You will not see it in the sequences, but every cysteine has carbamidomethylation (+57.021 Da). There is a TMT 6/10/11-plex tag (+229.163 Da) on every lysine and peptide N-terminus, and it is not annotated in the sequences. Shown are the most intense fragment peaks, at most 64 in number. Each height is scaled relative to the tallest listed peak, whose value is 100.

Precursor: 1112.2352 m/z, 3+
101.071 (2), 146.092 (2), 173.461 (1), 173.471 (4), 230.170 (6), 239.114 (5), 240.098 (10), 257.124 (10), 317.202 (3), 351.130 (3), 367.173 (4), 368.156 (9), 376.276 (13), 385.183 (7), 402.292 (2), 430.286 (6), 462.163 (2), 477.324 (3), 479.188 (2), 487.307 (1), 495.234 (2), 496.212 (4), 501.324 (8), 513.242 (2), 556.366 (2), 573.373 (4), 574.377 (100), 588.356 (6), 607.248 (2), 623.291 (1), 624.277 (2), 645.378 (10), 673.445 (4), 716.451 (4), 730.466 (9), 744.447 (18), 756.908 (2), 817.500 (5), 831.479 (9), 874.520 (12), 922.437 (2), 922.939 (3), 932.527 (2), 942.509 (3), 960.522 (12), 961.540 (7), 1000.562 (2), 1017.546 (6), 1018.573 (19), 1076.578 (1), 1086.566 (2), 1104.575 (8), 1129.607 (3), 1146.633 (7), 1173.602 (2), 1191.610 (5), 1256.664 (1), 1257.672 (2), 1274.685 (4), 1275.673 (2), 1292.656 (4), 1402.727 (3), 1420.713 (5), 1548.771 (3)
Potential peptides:
- SIASGVSEGSSTQQQQQQQQGSGSGVPTK [99%]
Mods: only the fixed ones; Elemental formula: C130[13C]8H230N40[15N]2O53; Precursor mass error: +1.1 ppm; Bonds covered: 24 of 28; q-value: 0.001; From protein: Uncharacterized protein (CTHT_0040450, G0S9Z6); Location: 209-237; Neutral mass: 3333.684 Da; Order taken from the database: G21-S22
Peak labels:
574.377  y3
1018.573  y9
744.447  b6
376.276  y1
960.522  b8
874.520  y7
645.378  b5
257.124  int. QQ
730.466  y5
831.479  b7
501.324  b3
1104.575  b10
1146.633  y10
385.183  int. QQQ
1017.546  b9
430.286  b2
588.356  b4
230.170  tag ion
1420.713  b13
817.500  y6
1191.610  b11
716.451  a6
1292.656  b12
1274.685  y11
673.445  y4
477.324  y2
1548.771  b14
1129.607  y10-NH3
317.202  b1
942.509  b8-H2O
513.242  int. QQQQ
1257.672  y11-NH3
1173.602  b11-H2O
932.527  a8
402.292  a2
101.071  imm. Q
756.908  y13-H2O 2+
1086.566  b10-H2O
556.366  y3-H2O
1000.562  y9-H2O
1076.578  a10

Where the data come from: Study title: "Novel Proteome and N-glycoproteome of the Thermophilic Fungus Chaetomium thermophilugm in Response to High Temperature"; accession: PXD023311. Sample: Thermochaetoides thermophila. Protease used: trypsin. Note that the data were acquired on Q Exactive Plus with HCD fragmentation.